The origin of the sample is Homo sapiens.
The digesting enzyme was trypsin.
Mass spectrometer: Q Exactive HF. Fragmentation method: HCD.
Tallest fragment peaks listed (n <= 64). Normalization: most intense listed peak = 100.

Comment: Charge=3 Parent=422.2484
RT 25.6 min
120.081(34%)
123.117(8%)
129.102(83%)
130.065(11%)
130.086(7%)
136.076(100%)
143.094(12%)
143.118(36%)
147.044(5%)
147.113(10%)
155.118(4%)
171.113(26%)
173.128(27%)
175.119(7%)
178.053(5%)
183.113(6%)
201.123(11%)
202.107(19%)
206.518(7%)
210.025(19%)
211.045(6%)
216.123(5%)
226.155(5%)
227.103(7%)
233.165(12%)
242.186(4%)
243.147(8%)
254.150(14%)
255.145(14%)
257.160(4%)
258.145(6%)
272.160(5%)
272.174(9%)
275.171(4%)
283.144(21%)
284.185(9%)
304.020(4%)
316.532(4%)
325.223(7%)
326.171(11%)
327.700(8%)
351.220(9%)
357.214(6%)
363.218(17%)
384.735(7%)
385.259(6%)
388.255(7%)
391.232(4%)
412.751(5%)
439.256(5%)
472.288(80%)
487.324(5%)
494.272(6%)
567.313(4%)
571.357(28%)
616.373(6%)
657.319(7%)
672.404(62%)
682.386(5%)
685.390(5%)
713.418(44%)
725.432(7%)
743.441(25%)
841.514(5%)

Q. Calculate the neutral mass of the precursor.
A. From (m/z − 1.00728) × 3 we get 1263.723 Da.

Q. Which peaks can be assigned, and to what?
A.
mz,ion
147.113,y1 +K
275.171,y2 +Q
388.255,y3 +L
487.324,y4 +V
616.373,y5 +E
713.418,y6 +P
357.214,y6²⁺
841.514,y7 +K
129.102,y1-H2O
130.086,y1-NH3
257.160,y2-H2O
258.145,y2-NH3
412.751,y7-NH3²⁺
283.144,a2
326.171,int. PEV
439.256,int. PEVL
567.313,int. PEVLQ
120.081,immonium F
136.076,immonium Y

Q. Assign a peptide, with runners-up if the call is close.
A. YFLKPEVLQK [very strong]

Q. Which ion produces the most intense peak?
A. For m/z 136.076, the assignment is immonium Y: the immonium ion of tyrosine.

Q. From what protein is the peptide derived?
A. Neutral cholesterol ester hydrolase 1 (NCEH1, Q6PIU2), residues 168 to 177.